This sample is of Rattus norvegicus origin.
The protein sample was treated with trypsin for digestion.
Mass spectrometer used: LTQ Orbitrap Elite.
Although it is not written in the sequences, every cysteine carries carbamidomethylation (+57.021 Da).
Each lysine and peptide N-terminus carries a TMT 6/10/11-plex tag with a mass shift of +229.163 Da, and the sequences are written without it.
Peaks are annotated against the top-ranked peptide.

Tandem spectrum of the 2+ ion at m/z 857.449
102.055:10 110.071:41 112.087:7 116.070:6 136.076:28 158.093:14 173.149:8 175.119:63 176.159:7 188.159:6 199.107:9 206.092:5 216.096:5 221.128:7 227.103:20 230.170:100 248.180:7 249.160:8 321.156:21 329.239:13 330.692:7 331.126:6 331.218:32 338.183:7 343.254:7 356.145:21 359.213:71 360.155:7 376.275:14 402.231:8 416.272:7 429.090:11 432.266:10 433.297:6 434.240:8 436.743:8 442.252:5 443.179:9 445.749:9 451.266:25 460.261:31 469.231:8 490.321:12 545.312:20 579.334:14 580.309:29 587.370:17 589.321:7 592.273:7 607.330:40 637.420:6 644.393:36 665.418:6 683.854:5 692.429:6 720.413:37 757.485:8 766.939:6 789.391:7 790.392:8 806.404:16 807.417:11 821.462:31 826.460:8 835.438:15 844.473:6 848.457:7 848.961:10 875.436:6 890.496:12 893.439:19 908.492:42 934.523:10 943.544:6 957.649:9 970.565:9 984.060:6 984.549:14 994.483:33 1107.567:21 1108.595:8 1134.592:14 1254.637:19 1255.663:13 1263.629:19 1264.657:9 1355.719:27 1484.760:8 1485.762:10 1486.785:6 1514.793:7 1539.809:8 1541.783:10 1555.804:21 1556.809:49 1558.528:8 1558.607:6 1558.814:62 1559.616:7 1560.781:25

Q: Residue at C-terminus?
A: Residue: arginine (R).

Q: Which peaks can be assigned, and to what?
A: 175.119 (y1), 338.183 (y2), 451.266 (y3), 580.309 (y4), 806.404 (y6), 893.439 (y7), 994.483 (y8), 1107.567 (y9), 1254.637 (y10), 359.213 (b1), 460.261 (b2), 607.330 (b3), 720.413 (b4), 821.462 (b5), 908.492 (b6), 1134.592 (b8), 1263.629 (b9), 158.093 (y1-NH3), 321.156 (y2-NH3), 434.240 (y3-NH3), 442.252 (b2-H2O), 589.321 (b3-H2O), 331.218 (a1), 432.266 (a2), 579.334 (a3), 199.107 (int(PE-CO)), 227.103 (int(PE)), 356.145 (int(PEE)), 443.179 (int(SPEE)), 469.231 (int(PEEL)), 102.055 (immonium E), 112.087 (immonium R-NH3), 136.076 (immonium Y), 230.170 (intact tag)

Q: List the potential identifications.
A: ETFLTSPEELYR
Conf.: 0.99
Could also be: n/a